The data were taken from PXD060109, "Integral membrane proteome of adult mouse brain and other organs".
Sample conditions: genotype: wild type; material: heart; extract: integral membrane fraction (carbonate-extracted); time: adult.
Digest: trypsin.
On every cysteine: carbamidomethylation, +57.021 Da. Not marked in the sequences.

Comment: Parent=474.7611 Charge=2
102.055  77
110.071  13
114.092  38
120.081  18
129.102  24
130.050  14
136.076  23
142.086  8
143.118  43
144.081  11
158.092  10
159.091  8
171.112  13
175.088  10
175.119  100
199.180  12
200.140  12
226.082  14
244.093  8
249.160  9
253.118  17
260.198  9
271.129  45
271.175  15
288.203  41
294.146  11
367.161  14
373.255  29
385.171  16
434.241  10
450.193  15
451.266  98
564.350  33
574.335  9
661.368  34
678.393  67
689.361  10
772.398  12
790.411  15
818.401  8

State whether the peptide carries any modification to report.
Yes, the peptide has formylation on the N-terminus.

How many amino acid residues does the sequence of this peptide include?
A total of 7 residues.

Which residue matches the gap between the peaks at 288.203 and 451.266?
Here the gap is 163.063, a match for tyrosine (Y) with its residue mass of 163.063.

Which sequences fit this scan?
[Formyl]-IENIYLR [0.90]

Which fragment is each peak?
y1 +R 175.119 | y2 +L 288.203 | y3 +Y 451.266 | y4 +I 564.350 | y5 +N 678.393 | b1 +[Formyl]-I 142.086 | b2 +E 271.129 | b3 +N 385.171 | y1-NH3 158.092 | y2-NH3 271.175 | y3-NH3 434.241 | y5-NH3 661.368 | y6-NH3 790.411 | b2-H2O 253.118 | b3-H2O 367.161 | a1 114.092 | int EN-H2O 226.082 | int EN 244.093 | immonium E 102.055 | immonium Y 136.076

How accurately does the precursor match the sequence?
From the calculated m/z, 474.7611, an error of 0.0 ppm follows.

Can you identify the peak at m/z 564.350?
mz=564.350; ion=y4; description=the last 4 residues (IYLR), charge 1+